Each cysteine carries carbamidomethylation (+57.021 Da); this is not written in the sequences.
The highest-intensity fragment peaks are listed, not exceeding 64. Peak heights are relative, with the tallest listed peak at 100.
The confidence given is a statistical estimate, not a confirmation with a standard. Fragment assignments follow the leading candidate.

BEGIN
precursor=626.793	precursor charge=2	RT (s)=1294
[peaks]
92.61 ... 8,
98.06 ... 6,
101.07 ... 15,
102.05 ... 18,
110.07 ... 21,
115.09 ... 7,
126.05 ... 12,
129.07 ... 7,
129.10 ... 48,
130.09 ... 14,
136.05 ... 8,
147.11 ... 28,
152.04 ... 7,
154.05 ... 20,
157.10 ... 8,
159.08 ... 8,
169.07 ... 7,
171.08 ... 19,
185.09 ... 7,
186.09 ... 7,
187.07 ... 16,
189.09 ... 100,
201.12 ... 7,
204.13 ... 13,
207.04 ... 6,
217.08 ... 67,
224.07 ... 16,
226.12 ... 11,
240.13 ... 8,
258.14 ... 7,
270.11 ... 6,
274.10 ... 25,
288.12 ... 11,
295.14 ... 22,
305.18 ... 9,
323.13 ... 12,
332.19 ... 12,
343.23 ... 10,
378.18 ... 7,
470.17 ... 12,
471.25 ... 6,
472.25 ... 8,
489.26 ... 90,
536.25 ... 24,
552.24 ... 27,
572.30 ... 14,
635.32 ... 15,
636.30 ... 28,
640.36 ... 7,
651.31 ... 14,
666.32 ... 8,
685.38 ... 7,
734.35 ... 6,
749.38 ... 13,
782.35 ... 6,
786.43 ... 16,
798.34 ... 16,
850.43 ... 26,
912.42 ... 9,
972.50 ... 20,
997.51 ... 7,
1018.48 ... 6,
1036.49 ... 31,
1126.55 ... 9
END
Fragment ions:
E immonium	102.05
y1-H2O	129.10
y1-NH3	130.09
y1	147.11
int PS-CO	157.10
int TG	159.08
int PS	185.09
int EG	187.07
a2	189.09
y2	204.13
b2	217.08
int GET-H2O	270.11
b3	274.10
int GET	288.12
y3	305.18
y5-H2O	471.25
y5	489.26
y6-CH4SO	572.30
y6	636.30
y7-CH4SO	685.38
y7	749.38
y8-CH4SO	786.43
y8	850.43
y10-CH4SO	972.50
y10-H2O	1018.48
y10	1036.49
Putative peptide: SEGETIM(+15.99)PSTGK
Reliability: probable, 90%
Other contenders: none in contention
Calculated mass: 1251.5653 Da | Share of listed intensity explained: 60% | Bonds covered: 9 of 11 | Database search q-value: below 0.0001 | From protein: Coatomer subunit delta (ARCN1, A0A671UKN7) | Position in protein: 256-267 | Protein's organism: Sparus aurata | Residues the ladder does not order: S1-E2, P8-S9

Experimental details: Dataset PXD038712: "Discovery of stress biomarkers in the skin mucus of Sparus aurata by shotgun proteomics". The sample analysed here came from Sparus aurata. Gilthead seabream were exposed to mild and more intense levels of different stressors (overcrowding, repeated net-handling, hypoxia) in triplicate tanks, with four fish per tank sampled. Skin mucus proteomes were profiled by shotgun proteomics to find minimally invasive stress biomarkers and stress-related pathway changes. Sample details: material: skin mucus; treatment: hypoxia. The digesting enzyme was trypsin. Instrument for these spectra: Q Exactive.